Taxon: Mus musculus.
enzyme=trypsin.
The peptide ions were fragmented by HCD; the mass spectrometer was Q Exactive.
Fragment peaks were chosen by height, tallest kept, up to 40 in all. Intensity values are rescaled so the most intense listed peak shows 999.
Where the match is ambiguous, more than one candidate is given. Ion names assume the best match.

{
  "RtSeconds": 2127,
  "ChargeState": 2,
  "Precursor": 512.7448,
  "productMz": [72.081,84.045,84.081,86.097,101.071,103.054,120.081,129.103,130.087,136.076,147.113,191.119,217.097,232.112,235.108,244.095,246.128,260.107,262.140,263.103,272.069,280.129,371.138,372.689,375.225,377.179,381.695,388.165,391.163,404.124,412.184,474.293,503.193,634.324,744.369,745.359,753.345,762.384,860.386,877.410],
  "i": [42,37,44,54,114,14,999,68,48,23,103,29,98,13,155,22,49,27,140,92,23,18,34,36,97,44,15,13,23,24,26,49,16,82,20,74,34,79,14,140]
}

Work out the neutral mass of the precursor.
1023.475 Da, from (m/z − 1.00728) × 2.

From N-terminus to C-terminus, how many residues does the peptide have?
8 residues.

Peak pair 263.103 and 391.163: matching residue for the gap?
The gap is 128.060, which matches glutamine (Q), residue mass 128.059.

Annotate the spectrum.
147.113 [y(1) +K], 262.140 [y(2) +D], 375.225 [y(3) +L], 474.293 [y(4) +V], 634.324 [y(5) +C[Carbamidomethyl]], 762.384 [y(6) +Q], 381.695 [y(6)++], 877.410 [y(7) +D], 263.103 [b(2) +FD], 391.163 [b(3) +Q], 129.103 [y(1)-H2O], 130.087 [y(1)-NH3], 744.369 [y(6)-H2O], 745.359 [y(6)-NH3], 372.689 [y(6)-H2O++], 860.386 [y(7)-NH3], 235.108 [a(2)], 232.112 [internal C[Carbamidomethyl]V-CO], 244.095 [internal DQ], 260.107 [internal C[Carbamidomethyl]V], 388.165 [internal QC[Carbamidomethyl]V], 404.124 [internal DQC[Carbamidomethyl]], 503.193 [internal DQC[Carbamidomethyl]V], 72.081 [imm V], 84.045 [imm Q-NH3], 84.081 [imm K-NH3], 86.097 [imm L/I], 101.071 [imm Q], 120.081 [imm F]

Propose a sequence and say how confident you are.
1) FDQC[Carbamidomethyl]VLDK 0.99

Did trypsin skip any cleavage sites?
None present.

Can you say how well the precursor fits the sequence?
Expected m/z 512.7420; deviation +5.4 ppm.

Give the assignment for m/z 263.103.
m/z 263.103 is assigned as b(2), that is, the first 2 residues (FD), charge 1+.